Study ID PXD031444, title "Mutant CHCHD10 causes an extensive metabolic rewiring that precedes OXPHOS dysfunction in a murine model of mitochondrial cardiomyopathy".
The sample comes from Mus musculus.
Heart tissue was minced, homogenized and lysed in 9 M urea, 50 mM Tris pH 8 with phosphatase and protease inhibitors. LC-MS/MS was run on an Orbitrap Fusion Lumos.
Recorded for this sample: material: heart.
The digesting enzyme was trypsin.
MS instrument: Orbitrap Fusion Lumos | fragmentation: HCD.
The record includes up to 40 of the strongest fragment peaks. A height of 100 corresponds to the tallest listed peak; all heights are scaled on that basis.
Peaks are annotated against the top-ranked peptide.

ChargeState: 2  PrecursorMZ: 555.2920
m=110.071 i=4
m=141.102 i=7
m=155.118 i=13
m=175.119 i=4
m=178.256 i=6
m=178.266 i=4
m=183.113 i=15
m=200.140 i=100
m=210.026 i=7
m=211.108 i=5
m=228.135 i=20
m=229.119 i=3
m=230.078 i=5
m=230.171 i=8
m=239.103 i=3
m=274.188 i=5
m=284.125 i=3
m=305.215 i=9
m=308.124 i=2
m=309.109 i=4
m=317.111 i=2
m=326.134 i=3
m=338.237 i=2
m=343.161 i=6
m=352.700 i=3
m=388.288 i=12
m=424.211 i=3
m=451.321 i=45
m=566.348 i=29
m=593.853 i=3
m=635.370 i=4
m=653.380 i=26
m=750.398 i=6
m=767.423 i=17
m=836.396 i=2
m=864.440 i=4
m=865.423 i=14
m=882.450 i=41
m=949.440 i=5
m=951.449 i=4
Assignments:
451.321  y1 +K[+304.2071]
566.348  y2 +D
653.380  y3 +S
767.423  y4 +N
882.450  y5 +D
228.135  b2 +NI
343.161  b3 +D
635.370  y3-H2O
750.398  y4-NH3
864.440  y5-H2O
865.423  y5-NH3
211.108  b2-NH3
326.134  b3-NH3
200.140  a2
229.119  int(ID)
230.078  int(DN)
317.111  int(DNS)
305.215  intact tag
Assignment: NIDNSDK[+304.2071] (near certain, 99%)
Chemical formula: C39[13C]7H77N11[15N]2O18
Mass error: +0.8 ppm
Bonds covered: 5 of 6
Residues the ladder does not order: N1-I2